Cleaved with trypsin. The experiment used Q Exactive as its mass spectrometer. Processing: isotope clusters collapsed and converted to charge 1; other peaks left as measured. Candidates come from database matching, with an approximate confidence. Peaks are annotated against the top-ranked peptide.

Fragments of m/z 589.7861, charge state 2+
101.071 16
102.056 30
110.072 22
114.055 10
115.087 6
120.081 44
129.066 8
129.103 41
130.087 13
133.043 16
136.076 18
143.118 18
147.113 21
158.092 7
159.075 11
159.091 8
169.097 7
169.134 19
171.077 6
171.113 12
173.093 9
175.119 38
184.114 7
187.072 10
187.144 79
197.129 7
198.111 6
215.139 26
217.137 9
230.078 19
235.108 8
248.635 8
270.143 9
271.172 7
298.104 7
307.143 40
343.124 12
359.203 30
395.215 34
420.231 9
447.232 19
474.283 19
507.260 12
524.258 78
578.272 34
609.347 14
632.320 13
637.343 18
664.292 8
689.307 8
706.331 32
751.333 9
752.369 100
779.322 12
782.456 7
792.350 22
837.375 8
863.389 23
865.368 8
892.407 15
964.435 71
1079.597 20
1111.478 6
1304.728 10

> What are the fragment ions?
- 133.043: imm. C(cam)
- 158.092: y1-NH3
- 175.119: y1
- 187.144: a2
- 197.129: b2-H2O
- 215.139: b2
- 359.203: y3
- 632.320: y5
- 792.350: y6
- 863.389: y7
- 964.435: y8

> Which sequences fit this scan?
#1 TITAC[Carbamidomethyl]C[Carbamidomethyl]IPSR (very high, 99%)

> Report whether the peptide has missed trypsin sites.
Zero missed sites.

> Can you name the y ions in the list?
y1, y3, y5, y6, y7 and y8.